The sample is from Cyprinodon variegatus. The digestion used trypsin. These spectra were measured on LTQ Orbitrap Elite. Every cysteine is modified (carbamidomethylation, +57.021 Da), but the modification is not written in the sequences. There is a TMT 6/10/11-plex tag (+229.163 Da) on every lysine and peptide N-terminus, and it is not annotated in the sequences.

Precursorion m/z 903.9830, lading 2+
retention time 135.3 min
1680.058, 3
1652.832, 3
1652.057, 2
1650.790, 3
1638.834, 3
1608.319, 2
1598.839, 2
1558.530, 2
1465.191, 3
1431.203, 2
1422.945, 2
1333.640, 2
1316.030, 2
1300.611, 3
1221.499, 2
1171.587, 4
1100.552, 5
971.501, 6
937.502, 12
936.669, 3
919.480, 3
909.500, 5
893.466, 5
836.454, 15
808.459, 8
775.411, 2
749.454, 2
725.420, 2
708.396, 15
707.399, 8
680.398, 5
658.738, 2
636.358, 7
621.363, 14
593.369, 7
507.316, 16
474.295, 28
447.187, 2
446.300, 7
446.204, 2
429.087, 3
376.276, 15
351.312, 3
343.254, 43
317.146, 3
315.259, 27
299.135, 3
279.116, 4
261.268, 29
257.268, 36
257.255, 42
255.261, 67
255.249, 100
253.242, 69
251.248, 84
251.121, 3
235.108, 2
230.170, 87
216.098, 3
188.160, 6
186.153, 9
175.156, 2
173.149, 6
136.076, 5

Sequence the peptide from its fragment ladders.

Precursor at m/z 903.9830 and 2+, hence neutral mass 1805.951 Da.

y series, read from the C-terminus, beginning at water plus a proton (19.018):
y1 376.276: +357.258 = K(+229.16)
y2 507.316: +131.040 = M
y3 636.358: +129.042 = E
y4 707.399: +71.041 = A
y6 971.501: +264.102 = possibly T + Y
Difference between MH+ and the last y ion: 835.46 = an unresolved gap

Beginning at a proton (1.007), read the b ions from the N-terminus:
b1 343.254: +342.247 = L/I with the terminal +229.16
b2 474.295: +131.041 = M
b3 621.363: +147.068 = F
b4 708.396: +87.033 = S
b5 836.454: +128.058 = Q
b6 937.502: +101.048 = T

Joining the ladders at b 937.502 and y 707.399: 163.06 = Y

Assigned peptide LMFSQTYAEMK, theoretical mass 1805.946 Da. The steps do not tell L from I, so the letters chosen there are not shown by the ladders.

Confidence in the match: confident
Fragment assignments: 376.276 y1, 507.316 y2, 636.358 y3, 707.399 y4, 971.501 y6, 343.254 b1, 474.295 b2, 621.363 b3, 708.396 b4, 836.454 b5, 937.502 b6, 315.259 a1, 446.300 a2, 593.369 a3, 680.398 a4, 808.459 a5, 299.135 int SQT-H2O, 317.146 int SQT, 136.076 Y immonium, 230.170 cleaved tag